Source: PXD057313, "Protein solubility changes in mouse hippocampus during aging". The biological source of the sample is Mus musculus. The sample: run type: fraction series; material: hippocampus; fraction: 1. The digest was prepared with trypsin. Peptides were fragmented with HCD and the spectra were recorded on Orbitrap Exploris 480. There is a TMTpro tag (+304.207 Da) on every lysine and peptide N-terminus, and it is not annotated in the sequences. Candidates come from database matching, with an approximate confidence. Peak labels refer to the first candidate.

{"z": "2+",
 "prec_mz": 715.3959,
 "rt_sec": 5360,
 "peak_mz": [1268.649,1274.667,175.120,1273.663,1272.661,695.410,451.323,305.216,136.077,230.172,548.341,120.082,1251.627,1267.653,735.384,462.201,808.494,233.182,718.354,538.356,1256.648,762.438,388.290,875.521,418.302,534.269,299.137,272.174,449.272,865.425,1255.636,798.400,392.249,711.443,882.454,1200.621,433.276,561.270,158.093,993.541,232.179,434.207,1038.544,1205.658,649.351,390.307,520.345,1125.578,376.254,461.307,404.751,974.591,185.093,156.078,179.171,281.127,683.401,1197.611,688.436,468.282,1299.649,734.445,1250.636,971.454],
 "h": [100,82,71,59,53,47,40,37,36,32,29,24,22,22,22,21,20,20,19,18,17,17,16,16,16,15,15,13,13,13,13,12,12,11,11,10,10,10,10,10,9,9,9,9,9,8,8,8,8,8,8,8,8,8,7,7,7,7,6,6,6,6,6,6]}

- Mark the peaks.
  {"120.082": "imm. F", "136.077": "imm. Y", "158.093": "y(1)-NH3", "175.120": "y(1)", "281.127": "internal PSN-H2O", "299.137": "internal PSN", "305.216": "cleaved tag", "392.249": "b(1)", "449.272": "b(2)", "462.201": "internal PSNY", "520.345": "a(3)", "534.269": "y(4)-NH3", "548.341": "b(3)", "561.270": "internal PSNYV", "695.410": "b(4)", "718.354": "y(6)-NH3", "735.384": "y(6)", "865.425": "y(7)-NH3", "882.454": "y(7)", "993.541": "b(7)", "1038.544": "y(9)"}

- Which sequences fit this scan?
  SGVFPSNYVR (prob. 99%)

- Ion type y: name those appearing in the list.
  y1, y6, y7 and y9.

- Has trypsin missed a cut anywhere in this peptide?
  No site was missed.